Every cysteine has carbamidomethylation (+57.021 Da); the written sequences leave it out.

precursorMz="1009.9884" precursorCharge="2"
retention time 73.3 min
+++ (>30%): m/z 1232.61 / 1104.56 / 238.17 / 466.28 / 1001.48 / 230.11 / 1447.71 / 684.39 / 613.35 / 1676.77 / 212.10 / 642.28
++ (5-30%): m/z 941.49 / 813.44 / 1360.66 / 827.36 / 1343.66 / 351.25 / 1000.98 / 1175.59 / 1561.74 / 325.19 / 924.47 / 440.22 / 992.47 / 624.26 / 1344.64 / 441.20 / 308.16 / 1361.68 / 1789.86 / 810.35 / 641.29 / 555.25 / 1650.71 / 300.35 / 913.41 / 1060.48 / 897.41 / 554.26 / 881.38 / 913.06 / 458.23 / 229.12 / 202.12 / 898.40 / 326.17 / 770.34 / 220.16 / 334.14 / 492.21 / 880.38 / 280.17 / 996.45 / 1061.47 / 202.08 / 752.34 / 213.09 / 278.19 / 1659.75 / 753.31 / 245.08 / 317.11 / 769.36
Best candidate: QTIDNSQGAYQEAFDISK[Label:2H(4)] [0.99]
Modified residues: a SILAC label on K18; Formula: C86H127[2H]4N23O33; Calculated mass: 2017.9531 Da; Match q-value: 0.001; Species: Homo sapiens
Fragment ions:
1232.61	y11
1104.56	y9
238.17	y2
466.28	y4
1001.48	parent-H2O^2+ iso1
230.11	b2
1447.71	y13
684.39	y6
613.35	y5
1676.77	y15
212.10	b2-H2O
642.28	b6-NH3
941.49	y8
813.44	y7
1360.66	y12
827.36	b8-NH3
1343.66	y12-NH3
351.25	y3
1000.98	parent-H2O^2+
1175.59	y10
1561.74	y14
325.19	b3-H2O
924.47	y8-NH3
440.22	b4-H2O
441.20	b4-NH3
1789.86	y16
641.29	b6-H2O
555.25	b5-NH3
1650.71	b15-H2O
1060.48	b10-H2O
897.41	b9-H2O
554.26	b5-H2O
458.23	b4
229.12	int(ID)
202.12	a2
898.40	b9-NH3
326.17	b3-NH3
770.34	b7-NH3
220.16	y2-H2O
334.14	int(AFD)
492.21	int(AYQE)
1061.47	b10-NH3
202.08	int(NS)
213.09	b2-NH3
1659.75	y15-NH3
317.11	int(DNS)

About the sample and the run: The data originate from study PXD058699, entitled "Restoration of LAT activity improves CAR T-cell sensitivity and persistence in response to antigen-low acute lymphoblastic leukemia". Biological source: Homo sapiens. Conditions of this sample: strain: Jurkat (CD22BBz CAR clone) co-incubated with NALM6; material: cells; time: 15 min co-incubation; extract: phosphopeptides (TiO2 and Fe-NTA enrichment); fraction: high pH fraction 11. The digestion used trypsin. Measured on Q Exactive HF-X (HCD).